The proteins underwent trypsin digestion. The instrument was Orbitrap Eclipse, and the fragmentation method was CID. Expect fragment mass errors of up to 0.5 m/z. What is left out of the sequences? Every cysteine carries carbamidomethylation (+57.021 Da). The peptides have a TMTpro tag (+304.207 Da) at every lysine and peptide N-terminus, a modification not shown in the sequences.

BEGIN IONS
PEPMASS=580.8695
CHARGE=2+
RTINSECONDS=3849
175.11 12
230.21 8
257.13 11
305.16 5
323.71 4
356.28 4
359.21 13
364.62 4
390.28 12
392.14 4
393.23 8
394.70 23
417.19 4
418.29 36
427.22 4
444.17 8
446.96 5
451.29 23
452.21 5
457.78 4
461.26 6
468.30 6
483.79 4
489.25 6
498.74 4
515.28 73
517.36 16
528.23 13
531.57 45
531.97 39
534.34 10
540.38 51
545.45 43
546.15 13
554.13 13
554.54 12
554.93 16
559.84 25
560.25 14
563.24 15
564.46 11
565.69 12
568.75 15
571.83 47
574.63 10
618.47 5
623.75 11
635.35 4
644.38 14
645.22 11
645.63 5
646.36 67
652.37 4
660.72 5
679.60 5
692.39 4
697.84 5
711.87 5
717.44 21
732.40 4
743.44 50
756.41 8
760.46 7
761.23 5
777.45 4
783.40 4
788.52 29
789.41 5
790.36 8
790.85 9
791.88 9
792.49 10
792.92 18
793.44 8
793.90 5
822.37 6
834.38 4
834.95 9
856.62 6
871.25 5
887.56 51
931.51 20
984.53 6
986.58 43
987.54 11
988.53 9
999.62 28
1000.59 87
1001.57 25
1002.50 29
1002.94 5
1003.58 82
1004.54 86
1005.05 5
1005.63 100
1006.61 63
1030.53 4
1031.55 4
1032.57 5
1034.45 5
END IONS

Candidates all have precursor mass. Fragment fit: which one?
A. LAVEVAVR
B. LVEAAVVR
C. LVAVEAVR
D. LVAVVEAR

Answer: B
Matching b and y ions: 8 for A, 12 for B, 7 for C and 6 for D.

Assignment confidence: firm, 99%
Peaks accounted for:
- y1, 175.11
- y4, 444.17
- y5, 515.28
- y6, 644.38
- y7, 743.44
- b1, 418.29
- b2, 517.36
- b3, 646.36
- b4, 717.44
- b5, 788.52
- b6, 887.56
- b7, 986.58
- y2-NH3, 257.13
- y3-NH3, 356.28
- y4-NH3, 427.22
- a1, 390.28
- a3, 618.47
- a5, 760.46
- precursor-H2O++, 571.83
- b5 isotope, 789.41
- b7 isotope, 987.54